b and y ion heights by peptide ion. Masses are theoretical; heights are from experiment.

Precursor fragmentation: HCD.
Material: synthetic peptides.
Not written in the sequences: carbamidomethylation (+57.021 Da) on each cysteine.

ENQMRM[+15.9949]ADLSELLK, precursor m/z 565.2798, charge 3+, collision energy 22
147.11	16	y1
244.09	10	b2
260.20	6	y2
351.72	11	y6(2+)
372.15	4	b3
373.28	4	y3
444.76	4	y8(2+)
496.70	4	b8(2+)
502.32	11	y4
518.27	13	y9(2+)
589.36	70	y5
596.32	100	y10(2+)
661.84	66	y11(2+)
702.44	66	y6
725.87	61	y12(2+)
774.36	9	b13(2+)
782.89	11	y13(2+)
817.47	60	y7
888.50	70	y8

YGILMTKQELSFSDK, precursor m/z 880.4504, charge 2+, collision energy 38
147.11	46	y1
221.09	77	b2
262.14	44	y2
334.18	100	b3
349.17	74	y3
413.20	2	y7(2+)
447.26	13	b4
496.24	27	y4
541.28	5	y9(2+)
578.30	3	b5
583.27	61	y5
591.80	5	y10(2+)
657.32	5	y11(2+)
679.35	3	b6
696.36	38	y6
807.40	11	b14(2+)
825.40	28	y7
953.46	27	y8
1064.54	9	b9
1081.55	19	y9
1182.60	31	y10
1313.64	17	y11
1426.72	10	y12

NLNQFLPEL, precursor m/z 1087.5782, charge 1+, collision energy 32
228.13	64	b2
342.18	28	b3
358.20	68	y3
470.24	69	b4
471.28	26	y4
617.30	100	b5
730.39	34	b6

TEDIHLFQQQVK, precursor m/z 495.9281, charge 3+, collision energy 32
147.11	28	y1
231.10	35	b2
246.18	18	y2
298.64	6	b5(2+)
346.12	10	b3
355.18	2	b6(2+)
374.24	9	y3
389.22	4	y6(2+)
445.76	1	y7(2+)
492.74	2	b8(2+)
502.30	16	y4
514.29	100	y8(2+)
556.77	2	b9(2+)
570.83	27	y9(2+)
596.27	13	b5
628.34	67	y10(2+)
630.36	27	y5
692.86	54	y11(2+)
709.35	7	b6
777.43	84	y6
856.42	3	b7
890.51	64	y7
984.48	2	b8
1027.57	15	y8

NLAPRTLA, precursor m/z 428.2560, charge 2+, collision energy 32
203.14	1	y2
228.13	27	b2
279.17	7	y5(2+)
299.17	10	b3
460.29	4	y4
557.34	100	y5
628.38	98	y6
741.46	5	y7